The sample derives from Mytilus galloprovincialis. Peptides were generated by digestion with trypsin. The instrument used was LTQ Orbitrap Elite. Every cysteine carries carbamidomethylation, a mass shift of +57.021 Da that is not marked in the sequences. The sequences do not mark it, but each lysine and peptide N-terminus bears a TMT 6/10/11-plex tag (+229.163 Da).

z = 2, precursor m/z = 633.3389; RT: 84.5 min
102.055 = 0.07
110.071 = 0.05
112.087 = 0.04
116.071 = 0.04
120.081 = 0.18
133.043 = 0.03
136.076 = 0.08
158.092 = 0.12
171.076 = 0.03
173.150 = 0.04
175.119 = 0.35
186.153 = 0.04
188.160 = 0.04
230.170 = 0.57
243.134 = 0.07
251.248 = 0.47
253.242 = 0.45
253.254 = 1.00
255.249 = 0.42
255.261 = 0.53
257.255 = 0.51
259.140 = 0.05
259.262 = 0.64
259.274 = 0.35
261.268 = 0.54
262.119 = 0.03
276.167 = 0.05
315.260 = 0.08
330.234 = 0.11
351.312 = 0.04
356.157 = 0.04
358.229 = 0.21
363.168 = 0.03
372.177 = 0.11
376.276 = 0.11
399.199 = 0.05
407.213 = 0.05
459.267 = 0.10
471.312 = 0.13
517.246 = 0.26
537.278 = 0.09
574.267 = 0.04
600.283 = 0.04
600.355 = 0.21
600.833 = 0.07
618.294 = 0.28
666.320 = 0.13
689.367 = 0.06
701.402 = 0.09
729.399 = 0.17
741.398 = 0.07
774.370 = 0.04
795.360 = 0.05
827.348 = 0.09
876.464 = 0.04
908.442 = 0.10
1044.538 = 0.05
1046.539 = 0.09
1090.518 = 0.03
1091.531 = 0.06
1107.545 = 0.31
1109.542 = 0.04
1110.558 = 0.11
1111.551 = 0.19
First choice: QLEEFNTR
ID confidence: 99%
Theoretical neutral mass: 1264.6615 Da
Error: +1.4 ppm
Intensity explained: 26%
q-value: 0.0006
Protein: Nucleoprotein TPR (MGAL_10B042944, A0A8B6CXG1)
Residues: 1107-1114
Species: Mytilus galloprovincialis
Neutral mass: 1264.663 Da
Fragment matches:
ion	m/z
y1	175.119
y2	276.167
y4	537.278
y5	666.320
y6	795.360
y7	908.442
b1	358.229
b2	471.312
b3	600.355
b4	729.399
b5	876.464
y1-NH3	158.092
y2-NH3	259.140
a1	330.234
a4	701.402
immonium E	102.055
immonium R-NH3	112.087
immonium F	120.081
tag ion	230.170